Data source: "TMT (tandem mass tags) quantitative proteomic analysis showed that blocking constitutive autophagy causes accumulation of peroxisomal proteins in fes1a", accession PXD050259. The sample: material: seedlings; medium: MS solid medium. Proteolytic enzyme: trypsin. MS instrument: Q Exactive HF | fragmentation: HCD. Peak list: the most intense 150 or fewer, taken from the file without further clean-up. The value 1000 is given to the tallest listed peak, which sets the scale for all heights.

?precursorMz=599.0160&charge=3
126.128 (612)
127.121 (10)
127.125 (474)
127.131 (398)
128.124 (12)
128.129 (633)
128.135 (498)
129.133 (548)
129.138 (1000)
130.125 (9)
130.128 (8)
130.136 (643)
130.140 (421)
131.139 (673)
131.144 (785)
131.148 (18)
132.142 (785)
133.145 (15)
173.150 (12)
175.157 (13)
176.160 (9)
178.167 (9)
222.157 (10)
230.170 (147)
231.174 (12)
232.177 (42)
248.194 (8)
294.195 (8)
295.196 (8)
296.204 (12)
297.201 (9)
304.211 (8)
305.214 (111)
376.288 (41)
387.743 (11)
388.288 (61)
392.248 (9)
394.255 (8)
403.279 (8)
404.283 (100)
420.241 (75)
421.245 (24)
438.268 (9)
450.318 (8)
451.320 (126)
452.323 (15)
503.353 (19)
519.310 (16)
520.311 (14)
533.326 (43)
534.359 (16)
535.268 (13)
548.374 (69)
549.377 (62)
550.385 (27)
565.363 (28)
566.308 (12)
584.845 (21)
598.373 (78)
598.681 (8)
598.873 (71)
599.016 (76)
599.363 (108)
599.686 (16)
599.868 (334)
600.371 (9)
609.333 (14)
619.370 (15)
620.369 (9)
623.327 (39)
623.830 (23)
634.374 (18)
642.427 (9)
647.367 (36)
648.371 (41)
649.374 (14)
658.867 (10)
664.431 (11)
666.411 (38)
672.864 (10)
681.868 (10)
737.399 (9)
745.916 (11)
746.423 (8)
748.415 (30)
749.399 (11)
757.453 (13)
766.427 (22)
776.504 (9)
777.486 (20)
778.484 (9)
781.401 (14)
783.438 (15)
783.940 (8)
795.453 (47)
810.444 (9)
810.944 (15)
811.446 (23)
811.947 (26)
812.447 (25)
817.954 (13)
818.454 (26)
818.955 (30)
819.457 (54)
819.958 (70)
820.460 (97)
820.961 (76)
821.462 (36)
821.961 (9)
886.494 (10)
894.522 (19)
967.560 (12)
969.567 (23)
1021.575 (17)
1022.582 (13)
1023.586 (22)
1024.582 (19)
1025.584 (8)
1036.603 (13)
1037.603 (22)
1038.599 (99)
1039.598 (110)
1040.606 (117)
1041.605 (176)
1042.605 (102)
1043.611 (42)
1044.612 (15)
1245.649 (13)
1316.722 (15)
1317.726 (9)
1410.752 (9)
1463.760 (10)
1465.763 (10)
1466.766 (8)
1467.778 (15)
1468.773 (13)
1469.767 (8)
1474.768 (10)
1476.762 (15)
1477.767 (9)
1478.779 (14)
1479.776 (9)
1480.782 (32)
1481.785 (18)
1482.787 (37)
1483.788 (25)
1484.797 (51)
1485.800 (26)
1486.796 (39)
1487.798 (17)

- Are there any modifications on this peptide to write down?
  Yes, this peptide has a TMTpro tag on the N-terminus and a TMTpro tag on K10.

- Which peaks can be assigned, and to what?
  451.32: y1+ | 664.43: y3+ | 404.28: b1+ | 503.35: b2+ | 387.74: b4++ | 566.31: b7++ | 1245.65: b8+ | 623.33: b8++ | 672.86: b9++ | 642.43: b3-NH3+ | 757.45: b4-NH3+ | 886.49: b5-NH3+ | 376.29: a1+ | 599.02: parent+++ | 305.21: whole tag | 126.13: tag reporter | 127.12: tag reporter | 127.13: tag reporter | 127.13: tag reporter | 128.12: tag reporter | 128.13: tag reporter | 128.14: tag reporter | 129.13: tag reporter | 129.14: tag reporter | 130.13: tag reporter | 130.14: tag reporter | 130.14: tag reporter | 131.14: tag reporter | 131.14: tag reporter | 131.15: tag reporter | 132.14: tag reporter | 133.15: tag reporter | 452.32: y1+ isotope | 623.83: b8++ isotope

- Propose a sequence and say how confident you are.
  [+304.2071]-VVRDENNNVK[+304.2071] (prob. 99%)

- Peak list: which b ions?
  b1, b2, b4, b7, b8 and b9.